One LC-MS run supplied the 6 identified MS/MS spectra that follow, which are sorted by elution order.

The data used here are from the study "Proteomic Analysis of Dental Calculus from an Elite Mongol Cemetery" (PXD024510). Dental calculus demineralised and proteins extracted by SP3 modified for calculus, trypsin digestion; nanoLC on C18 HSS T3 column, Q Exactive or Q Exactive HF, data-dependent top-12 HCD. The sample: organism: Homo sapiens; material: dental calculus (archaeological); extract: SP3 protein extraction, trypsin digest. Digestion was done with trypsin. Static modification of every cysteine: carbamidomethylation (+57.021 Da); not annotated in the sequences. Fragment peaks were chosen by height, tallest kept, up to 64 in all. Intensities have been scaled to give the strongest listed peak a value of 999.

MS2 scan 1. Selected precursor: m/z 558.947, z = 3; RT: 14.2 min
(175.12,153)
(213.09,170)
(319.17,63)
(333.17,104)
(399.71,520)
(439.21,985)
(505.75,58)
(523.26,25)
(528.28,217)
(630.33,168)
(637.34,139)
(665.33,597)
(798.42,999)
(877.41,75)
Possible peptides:
* RLEEHPDPAAQQAGR (90%)
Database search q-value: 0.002; Residues the ladder does not order: R1-E4, P6-D7, P8-A9, A10-G14
Annotated peaks: y1 = 175.12, int. PD = 213.09, b5 2+ = 333.17, y8 2+ = 399.71, b7 2+ = 439.21, y10 2+ = 505.75, b9 2+ = 523.26, b4 = 528.28, y6 = 630.33, a5 = 637.34, b5 = 665.33, y8 = 798.42, b7 = 877.41

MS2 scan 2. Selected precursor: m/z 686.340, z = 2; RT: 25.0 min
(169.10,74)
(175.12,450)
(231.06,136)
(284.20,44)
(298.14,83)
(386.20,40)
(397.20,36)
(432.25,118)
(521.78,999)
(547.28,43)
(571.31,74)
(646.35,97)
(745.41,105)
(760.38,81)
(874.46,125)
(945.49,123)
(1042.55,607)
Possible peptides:
* DDVPAEVVDKER (99%)
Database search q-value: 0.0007; Residues the ladder does not order: K10-E11
Annotated peaks: int. PA = 169.10, y1 = 175.12, b2 = 231.06, int. PAE = 298.14, int. VPAE = 397.20, y3 = 432.25, y9 2+ = 521.78, y4 = 547.28, y10 2+ = 571.31, y5 = 646.35, y6 = 745.41, y7 = 874.46, y8 = 945.49, y9 = 1042.55

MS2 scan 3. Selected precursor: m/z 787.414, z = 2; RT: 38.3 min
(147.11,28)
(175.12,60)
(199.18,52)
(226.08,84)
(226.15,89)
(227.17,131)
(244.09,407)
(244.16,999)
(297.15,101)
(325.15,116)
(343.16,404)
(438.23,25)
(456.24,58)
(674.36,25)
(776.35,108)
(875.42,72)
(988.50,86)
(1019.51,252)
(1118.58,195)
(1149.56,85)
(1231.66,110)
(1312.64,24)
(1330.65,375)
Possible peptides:
* ENVLVDQAFAKDPK (90%)
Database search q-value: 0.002; Residues the ladder does not order: E1-N2, D6-D12
Annotated peaks: y1 = 147.11, b2-H2O = 226.08, y2-H2O = 226.15, b2 = 244.09, y2 = 244.16, b3-H2O = 325.15, b3 = 343.16, b4-H2O = 438.23, b4 = 456.24, y9 = 1019.51, y10 = 1118.58, y11 = 1231.66, b12-H2O = 1312.64, b12 = 1330.65

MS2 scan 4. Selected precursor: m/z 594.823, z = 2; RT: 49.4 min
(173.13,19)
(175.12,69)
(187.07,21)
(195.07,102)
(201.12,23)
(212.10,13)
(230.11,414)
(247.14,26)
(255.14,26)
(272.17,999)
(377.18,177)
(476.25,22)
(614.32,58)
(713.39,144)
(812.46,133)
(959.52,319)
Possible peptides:
* TQFVVNLDPR (99%)
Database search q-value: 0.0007; Residues the ladder does not order: T1-Q2, N6-D8
Annotated peaks: y1 = 175.12, b2-H2O = 212.10, b2 = 230.11, int. FV = 247.14, y2-NH3 = 255.14, y2 = 272.17, b3 = 377.18, b4 = 476.25, y5 = 614.32, y6 = 713.39, y7 = 812.46, y8 = 959.52

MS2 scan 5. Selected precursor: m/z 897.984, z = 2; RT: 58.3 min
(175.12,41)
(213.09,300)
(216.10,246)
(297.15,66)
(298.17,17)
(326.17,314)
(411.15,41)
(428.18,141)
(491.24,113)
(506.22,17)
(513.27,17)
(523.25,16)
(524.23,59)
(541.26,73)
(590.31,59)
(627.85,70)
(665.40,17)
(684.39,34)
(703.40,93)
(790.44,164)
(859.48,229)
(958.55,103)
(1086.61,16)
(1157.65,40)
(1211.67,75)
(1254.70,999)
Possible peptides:
* TNPDLPAQVGVLVGTDAK (99%)
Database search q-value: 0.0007; Residues the ladder does not order: T1-N2, P3-D4, G10-V11, G14-K18
Annotated peaks: int. PD = 213.09, b2 = 216.10, int. PAQ = 297.15, int. PDL = 326.17, b4-NH3 = 411.15, b4 = 428.18, y5 = 491.24, a5 = 513.27, b5-H2O = 523.25, b5-NH3 = 524.23, b5 = 541.26, y6 = 590.31, y13 2+ = 627.85, y14 2+ = 684.39, y7 = 703.40, y16 2+ = 790.44, y9 = 859.48, y10 = 958.55, y11 = 1086.61, y12 = 1157.65, y13 = 1254.70

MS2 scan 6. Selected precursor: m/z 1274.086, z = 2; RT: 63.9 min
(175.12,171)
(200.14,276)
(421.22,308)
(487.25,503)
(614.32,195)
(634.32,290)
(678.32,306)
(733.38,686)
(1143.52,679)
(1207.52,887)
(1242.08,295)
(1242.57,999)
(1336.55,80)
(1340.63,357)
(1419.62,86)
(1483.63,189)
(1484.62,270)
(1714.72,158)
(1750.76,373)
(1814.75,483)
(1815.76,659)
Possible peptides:
* TAAKDFVTTEFEPMWDAADVM[+15.9949]R (90%)
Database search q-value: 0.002; Residues the ladder does not order: T1-D5, T8-E10, P13-D16, A17-D19, V20-M21
Annotated peaks: y1 = 175.12, int. AK = 200.14, y3 = 421.22, b5 = 487.25, y6-CH4SO = 614.32, b6 = 634.32, y6 = 678.32, b7 = 733.38, y19-H2O 2+ = 1143.52, y10 = 1207.52, precursor-CH4SO 2+ = 1242.08, y11 = 1336.55, b12 = 1340.63, y12-CH4SO = 1419.62, y12 = 1483.63, y15-CH4SO = 1750.76, y15 = 1814.75, y15 iso1 = 1815.76